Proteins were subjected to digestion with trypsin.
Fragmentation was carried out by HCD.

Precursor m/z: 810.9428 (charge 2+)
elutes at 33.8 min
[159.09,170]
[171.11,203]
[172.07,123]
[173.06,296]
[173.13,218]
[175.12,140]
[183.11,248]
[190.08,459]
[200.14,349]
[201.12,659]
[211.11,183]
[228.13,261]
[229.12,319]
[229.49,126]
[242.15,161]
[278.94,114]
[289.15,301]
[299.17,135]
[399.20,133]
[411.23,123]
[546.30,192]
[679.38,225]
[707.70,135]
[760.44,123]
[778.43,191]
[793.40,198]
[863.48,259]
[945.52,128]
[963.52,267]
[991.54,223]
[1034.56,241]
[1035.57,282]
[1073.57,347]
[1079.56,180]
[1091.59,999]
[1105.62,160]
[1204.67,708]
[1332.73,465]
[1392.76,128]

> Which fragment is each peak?
190.08: y2; 289.15: y3; 1079.56: y11; 1392.76: y14; 229.12: b2; 679.38: b6; 963.52: b9; 1034.56: b10; 1091.59: b11; 546.30: b11 2+; 1204.67: b12; 1332.73: b13; 173.06: y2-NH3; 399.20: y4-H2O; 211.11: b2-H2O; 411.23: b4-H2O; 760.44: b7-H2O; 945.52: b9-H2O; 1073.57: b11-H2O; 201.12: a2; 171.11: int. GI; 200.14: int. QV-CO; 228.13: int. QV; 242.15: int. IQ; 299.17: int. GIQ

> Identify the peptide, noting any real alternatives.
EVISIHVGQAGIQVGN, 0.99

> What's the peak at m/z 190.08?
m/z 190.08 = y2; the last 2 residues (GN), charge 1+.

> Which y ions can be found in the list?
y2, y3, y11 and y14.

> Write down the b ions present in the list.
b2, b6, b9, b10, b11, b12 and b13.

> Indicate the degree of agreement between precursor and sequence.
Against the calculated m/z of 810.9388, the error is +4.9 ppm.